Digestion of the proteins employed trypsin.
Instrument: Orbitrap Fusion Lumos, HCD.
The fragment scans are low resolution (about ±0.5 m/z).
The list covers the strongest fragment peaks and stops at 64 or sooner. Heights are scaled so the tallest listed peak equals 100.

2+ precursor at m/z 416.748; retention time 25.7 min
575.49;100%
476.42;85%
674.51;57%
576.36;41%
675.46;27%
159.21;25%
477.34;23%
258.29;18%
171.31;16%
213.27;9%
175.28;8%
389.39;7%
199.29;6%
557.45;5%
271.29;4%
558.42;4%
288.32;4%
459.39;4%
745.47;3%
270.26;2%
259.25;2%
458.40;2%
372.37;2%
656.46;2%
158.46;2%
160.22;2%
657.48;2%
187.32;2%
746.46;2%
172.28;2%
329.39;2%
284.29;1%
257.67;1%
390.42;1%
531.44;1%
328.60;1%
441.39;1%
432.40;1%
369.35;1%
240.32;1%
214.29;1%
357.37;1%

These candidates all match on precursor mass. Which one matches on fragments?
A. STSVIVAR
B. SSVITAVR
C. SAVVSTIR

C: SAVVSTIR.

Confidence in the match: 0.99
Peak labels: 175.28 y1, 288.32 y2, 389.39 y3, 476.42 y4, 575.49 y5, 674.51 y6, 745.47 y7, 159.21 b2, 258.29 b3, 357.37 b4, 270.26 y2-H2O, 271.29 y2-NH3, 372.37 y3-NH3, 458.40 y4-H2O, 459.39 y4-NH3, 557.45 y5-H2O, 390.42 y3 isotope, 477.34 y4 isotope, 576.36 y5 isotope, 675.46 y6 isotope, 746.46 y7 isotope